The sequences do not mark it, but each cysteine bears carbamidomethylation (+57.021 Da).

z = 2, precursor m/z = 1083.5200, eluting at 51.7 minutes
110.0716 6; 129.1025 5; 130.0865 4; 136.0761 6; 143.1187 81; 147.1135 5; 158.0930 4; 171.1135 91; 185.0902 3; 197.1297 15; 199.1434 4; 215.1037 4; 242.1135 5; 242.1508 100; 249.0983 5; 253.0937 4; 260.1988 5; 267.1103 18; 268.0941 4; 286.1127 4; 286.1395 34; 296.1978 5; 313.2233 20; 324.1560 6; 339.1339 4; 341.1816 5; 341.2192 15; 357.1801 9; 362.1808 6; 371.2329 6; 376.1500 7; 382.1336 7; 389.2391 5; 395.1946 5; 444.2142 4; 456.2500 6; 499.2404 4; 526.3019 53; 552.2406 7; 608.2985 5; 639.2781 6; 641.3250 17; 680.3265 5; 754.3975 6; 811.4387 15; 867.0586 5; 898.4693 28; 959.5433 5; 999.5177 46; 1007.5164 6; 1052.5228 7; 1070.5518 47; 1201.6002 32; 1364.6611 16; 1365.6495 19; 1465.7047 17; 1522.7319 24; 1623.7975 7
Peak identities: [(242.15, "b3"), (171.11, "b2"), (143.12, "a2"), (526.30, "y4"), (1070.55, "y10"), (999.52, "y9"), (286.14, "AVD internal"), (1201.60, "y11"), (898.47, "y8"), (1522.73, "y14"), (313.22, "a4"), (267.11, "HQ[+0.9840] internal"), (1465.70, "y13"), (641.33, "y5"), (1364.66, "y12"), (341.22, "b4"), (811.44, "y7"), (1623.80, "y15"), (456.25, "b5"), (136.08, "Imm-Y"), (371.23, "y3-18"), (110.07, "Imm-H"), (129.10, "y1-18"), (147.11, "y1"), (389.24, "y3"), (260.20, "y2"), (253.09, "DH internal"), (215.10, "VD internal"), (130.09, "y1-17")]
Ranked matches:
1. AVAVDSTGTYMATSGLDHQ[+0.9840]LK: good
Modifications: deamidation on Q19
Chemical formula: C92H148N24O34S
Calculated monoisotopic mass: 2165.0310 Da
Mass error: -2.6 ppm
Matched intensity: 80%
Bonds covered: 18 of 20

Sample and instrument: Taxon: Homo sapiens. enzyme=trypsin. Acquired with HCD fragmentation.